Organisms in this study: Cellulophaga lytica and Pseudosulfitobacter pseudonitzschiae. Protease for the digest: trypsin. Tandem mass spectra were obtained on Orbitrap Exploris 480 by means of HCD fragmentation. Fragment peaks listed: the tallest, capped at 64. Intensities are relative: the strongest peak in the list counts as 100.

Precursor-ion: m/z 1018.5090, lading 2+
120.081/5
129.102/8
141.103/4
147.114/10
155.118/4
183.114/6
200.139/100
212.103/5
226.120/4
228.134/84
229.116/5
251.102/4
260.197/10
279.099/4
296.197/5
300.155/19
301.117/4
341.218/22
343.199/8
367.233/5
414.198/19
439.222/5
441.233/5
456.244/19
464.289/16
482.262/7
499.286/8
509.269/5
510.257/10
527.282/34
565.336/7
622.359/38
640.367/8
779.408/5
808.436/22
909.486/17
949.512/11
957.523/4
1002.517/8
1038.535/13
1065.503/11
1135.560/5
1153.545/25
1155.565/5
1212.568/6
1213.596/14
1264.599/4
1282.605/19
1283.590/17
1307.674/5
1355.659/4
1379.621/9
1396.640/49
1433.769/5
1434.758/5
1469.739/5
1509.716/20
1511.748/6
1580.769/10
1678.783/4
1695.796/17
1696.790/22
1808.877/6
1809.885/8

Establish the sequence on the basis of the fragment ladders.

Precursor at m/z 1018.5090 and 2+, hence neutral mass 2035.003 Da.

y fragments, read from the C-terminus, starting with one water and one proton (19.018):
y1 147.114: +128.096 = K
y2 260.197: +113.083 = L/I
y4 464.289: +204.092 = tentatively F + G, order unknown
y5 565.336: +101.047 = T
y6 622.359: +57.023 = G
y7 808.436: +186.077 = W
y8 909.486: +101.050 = T
y9 1038.535: +129.049 = E
y10 1153.545: +115.010 = D
y11 1282.605: +129.060 = E
y12 1396.640: +114.035 = N
y13 1509.716: +113.076 = L/I
y14 1580.769: +71.053 = A
y15 1695.796: +115.027 = D
y16 1808.877: +113.081 = L/I
Gap from the last y ion to MH+: 227.13 = tentatively A + R, or L/I + N, or Q + V, order unknown

The b ions, taken from the N-terminus, build up from a proton (1.007):
b2 228.134: +227.127 = tentatively A + R, or L/I + N, or Q + V, order unknown
b3 341.218: +113.084 = L/I
b4 456.244: +115.026 = D
b5 527.282: +71.038 = A
b6 640.367: +113.085 = L/I

The steps fix <gap 227.127>LDALNEDETWGT<gap 204.092>LK, where a mass stands for residues that they leave open. L stands for leucine or isoleucine, which have the same mass.

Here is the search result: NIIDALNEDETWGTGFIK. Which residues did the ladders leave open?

The gap of 227.127 is NI, calculated 227.127.
The gap of 204.092 is GF, calculated 204.090.
Its calculated mass is 2034.990 Da, and the precursor gives 2035.003.

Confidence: 0.99
What each peak is: 147.114 is y1, 260.197 is y2, 464.289 is y4, 565.336 is y5, 622.359 is y6, 808.436 is y7, 909.486 is y8, 1038.535 is y9, 1153.545 is y10, 1282.605 is y11, 1396.640 is y12, 1509.716 is y13, 1580.769 is y14, 1695.796 is y15, 1808.877 is y16, 228.134 is b2, 341.218 is b3, 456.244 is b4, 527.282 is b5, 640.367 is b6, 129.102 is y1-H2O, 1135.560 is y10-H2O, 1264.599 is y11-H2O, 1379.621 is y12-NH3, 1678.783 is y15-NH3, 439.222 is b4-NH3, 509.269 is b5-H2O, 510.257 is b5-NH3, 200.139 is a2, 499.286 is a5, 300.155 is IDA internal, 414.198 is DALN internal, 120.081 is imm. F, 1696.790 is y15 M+1, 1809.885 is y16 M+1